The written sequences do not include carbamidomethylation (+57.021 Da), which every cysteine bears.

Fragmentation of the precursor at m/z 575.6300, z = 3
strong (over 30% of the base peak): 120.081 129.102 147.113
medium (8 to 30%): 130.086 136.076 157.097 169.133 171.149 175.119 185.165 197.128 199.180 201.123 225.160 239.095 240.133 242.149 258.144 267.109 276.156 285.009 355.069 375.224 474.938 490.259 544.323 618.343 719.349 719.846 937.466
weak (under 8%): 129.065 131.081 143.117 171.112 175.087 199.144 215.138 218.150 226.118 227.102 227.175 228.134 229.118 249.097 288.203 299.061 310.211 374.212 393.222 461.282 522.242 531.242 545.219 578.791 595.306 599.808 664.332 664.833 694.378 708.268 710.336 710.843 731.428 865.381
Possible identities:
* (+43.01)-LIQESDQHLKDVEK, 0.99
Mods: carbamylation on the N-terminus | Formula: C73H121N21O27 | Precursor error: -3.4 ppm | Explained intensity: 40% | Stretches of unproven order: I2-Q3, S5-H8
Matched peaks: a1 (129.102), y1-NH3 (130.086), y1 (147.113), b1 (157.097), y2-H2O (258.144), y2 (276.156), y3 (375.224), y4 (490.259), y10++ (599.808), y5 (618.343), y11++ (664.332), y11++ isotope (664.833), y12-H2O++ (719.349), y12-NH3++ (719.846), y6 (731.428)

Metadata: Taxon: Homo sapiens. Experimental condition: material: lung tissue; clinical group: lung squamous cell carcinoma tumor; method: label-free LC-MS/MS, Q Exactive, basic reversed-phase fractionation; fraction: bRPLC fraction 03. Digestion was done with trypsin. The technique used to fragment the peptides was HCD.